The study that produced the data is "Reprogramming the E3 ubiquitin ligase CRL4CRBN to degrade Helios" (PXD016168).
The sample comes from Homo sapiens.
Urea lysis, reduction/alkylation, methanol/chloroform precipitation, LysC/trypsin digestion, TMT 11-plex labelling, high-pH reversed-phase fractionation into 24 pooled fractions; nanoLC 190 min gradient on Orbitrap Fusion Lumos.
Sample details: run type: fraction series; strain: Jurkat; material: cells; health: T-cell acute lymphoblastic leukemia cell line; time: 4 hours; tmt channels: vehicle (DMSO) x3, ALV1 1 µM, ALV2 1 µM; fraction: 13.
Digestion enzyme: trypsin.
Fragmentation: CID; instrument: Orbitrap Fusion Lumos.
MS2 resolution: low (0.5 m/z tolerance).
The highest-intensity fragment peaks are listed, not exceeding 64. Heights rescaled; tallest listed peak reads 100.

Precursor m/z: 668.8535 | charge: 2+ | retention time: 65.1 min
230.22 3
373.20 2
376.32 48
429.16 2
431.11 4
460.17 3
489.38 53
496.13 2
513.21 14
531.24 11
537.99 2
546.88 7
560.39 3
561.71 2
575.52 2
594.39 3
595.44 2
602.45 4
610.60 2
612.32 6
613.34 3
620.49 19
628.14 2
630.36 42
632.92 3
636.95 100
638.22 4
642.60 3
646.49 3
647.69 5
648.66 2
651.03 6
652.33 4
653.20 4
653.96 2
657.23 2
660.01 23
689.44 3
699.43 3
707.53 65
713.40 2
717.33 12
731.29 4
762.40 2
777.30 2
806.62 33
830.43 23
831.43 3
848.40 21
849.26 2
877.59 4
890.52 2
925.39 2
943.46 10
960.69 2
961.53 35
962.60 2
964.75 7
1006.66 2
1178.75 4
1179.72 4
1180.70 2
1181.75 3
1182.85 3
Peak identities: 373.20 [b3]; 376.32 [y1]; 460.17 [b4]; 489.38 [y2]; 513.21 [b5-H2O]; 531.24 [b5]; 546.88 [y8^2]; 612.32 [b6-H2O]; 620.49 [y3]; 630.36 [b6]; 660.01 [prec-H2O^2]; 699.43 [b7-H2O]; 707.53 [y4]; 717.33 [b7]; 806.62 [y5]; 830.43 [b8-H2O]; 848.40 [b8]; 849.26 [b8 M+1]; 877.59 [y6]; 943.46 [b9-H2O]; 961.53 [b9]; 962.60 [b9 M+1]; 964.75 [y7]
ID: DEQSAVSMLK(tmt) 99%
Chemical formula: C53[13C]4H98N13[15N]O20S
Error: +1.3 ppm
Explained intensity: 68%
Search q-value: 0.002
From protein: Spectrin beta chain, non-erythrocytic 1 (SPTBN1, Q01082)